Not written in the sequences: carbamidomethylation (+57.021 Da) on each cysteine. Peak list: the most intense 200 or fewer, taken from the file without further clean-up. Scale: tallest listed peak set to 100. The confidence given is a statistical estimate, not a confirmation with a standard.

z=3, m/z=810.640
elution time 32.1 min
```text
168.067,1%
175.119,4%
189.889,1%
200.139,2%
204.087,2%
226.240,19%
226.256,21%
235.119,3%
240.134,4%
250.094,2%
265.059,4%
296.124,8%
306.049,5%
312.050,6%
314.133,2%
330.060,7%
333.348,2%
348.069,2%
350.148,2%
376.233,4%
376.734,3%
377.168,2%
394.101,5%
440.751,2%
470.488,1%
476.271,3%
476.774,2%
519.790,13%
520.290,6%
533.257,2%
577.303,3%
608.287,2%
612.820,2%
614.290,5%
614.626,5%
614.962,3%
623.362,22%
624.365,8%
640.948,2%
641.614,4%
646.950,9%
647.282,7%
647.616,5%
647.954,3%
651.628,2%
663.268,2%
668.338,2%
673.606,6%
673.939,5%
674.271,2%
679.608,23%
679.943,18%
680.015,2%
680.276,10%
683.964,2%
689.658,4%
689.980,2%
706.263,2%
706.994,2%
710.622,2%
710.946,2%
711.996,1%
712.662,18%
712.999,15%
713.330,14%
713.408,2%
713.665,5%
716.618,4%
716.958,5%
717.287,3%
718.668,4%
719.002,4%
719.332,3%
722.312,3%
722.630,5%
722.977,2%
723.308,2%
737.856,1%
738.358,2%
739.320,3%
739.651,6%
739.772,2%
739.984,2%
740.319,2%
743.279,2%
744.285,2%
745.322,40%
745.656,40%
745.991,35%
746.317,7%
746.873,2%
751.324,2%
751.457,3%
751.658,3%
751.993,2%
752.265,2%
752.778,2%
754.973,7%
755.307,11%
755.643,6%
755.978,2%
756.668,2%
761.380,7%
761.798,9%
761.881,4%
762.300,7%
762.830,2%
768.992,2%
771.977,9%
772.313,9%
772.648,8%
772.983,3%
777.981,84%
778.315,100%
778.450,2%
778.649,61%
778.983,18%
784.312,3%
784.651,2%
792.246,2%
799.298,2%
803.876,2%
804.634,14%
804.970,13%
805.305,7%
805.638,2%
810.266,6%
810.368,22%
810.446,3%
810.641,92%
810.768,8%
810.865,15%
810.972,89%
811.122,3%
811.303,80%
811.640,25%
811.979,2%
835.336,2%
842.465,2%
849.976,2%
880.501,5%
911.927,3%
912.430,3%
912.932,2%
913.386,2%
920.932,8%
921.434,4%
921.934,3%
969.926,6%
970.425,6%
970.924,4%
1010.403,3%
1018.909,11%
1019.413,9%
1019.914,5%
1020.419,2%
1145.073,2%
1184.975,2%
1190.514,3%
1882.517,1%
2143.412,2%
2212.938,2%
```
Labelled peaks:
mz,ion
175.119,y(1)
265.059,b(2)
296.124,b(3)-H3PO4
350.148,PHD internal
376.233,y(6)++
376.734,y(6)++ M+1
394.101,b(3)
440.751,y(7)++
476.271,y(8)++
476.774,y(8)++ M+1
519.790,y(9)++
520.290,y(9)++ M+1
577.303,y(10)++
612.820,y(11)++
623.362,y(5)
624.365,y(5) M+1
668.338,y(12)-H2O++
679.608,y(17)+++
679.943,y(17)+++ M+1
680.276,y(17)+++ M+2
751.457,y(6)
754.973,y(19)+++
755.307,y(19)+++ M+1
755.643,y(19)+++ M+2
755.978,y(19)+++ M+3
777.981,precursor-H3PO4+++
778.315,precursor-H3PO4+++ M+1
778.649,precursor-H3PO4+++ M+2
778.983,precursor-H3PO4+++ M+3
804.634,precursor-H2O+++
804.970,precursor-H2O+++ M+1
805.305,precursor-H2O+++ M+2
805.638,precursor-H2O+++ M+3
810.641,precursor+++
810.972,precursor+++ M+1
811.303,precursor+++ M+2
811.640,precursor+++ M+3
835.336,y(14)-H2O++
880.501,y(7)
969.926,y(17)-H3PO4++
970.425,y(17)-H3PO4++ M+1
970.924,y(17)-H3PO4++ M+2
1010.403,y(17)-NH3++
1018.909,y(17)++
1019.413,y(17)++ M+1
1019.914,y(17)++ M+2
1020.419,y(17)++ M+3
Candidate peptides:
* S(+79.97)PEPHDS(+79.97)S(+79.97)EADSAEKPTHIR: 95%
PTMs: phosphorylation on S1, phosphorylation on S7 and phosphorylation on S8
Backbone bonds with an ion: 11 of 19
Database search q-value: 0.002
Neutral mass: 2428.898 Da
Order taken from the database: P4-E9, P16-I19

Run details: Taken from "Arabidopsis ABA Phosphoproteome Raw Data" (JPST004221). Sample from Arabidopsis thaliana. Experimental condition: strain: Col-0; genotype: wild type; material: shoot; treatment: abscisic acid (ABA); dose: 50 µM; time: 90 min; extract: phosphopeptide enrichment (HAMMOC). The protein sample was treated with trypsin for digestion. Peptides were fragmented with HCD and the spectra were recorded on Q Exactive.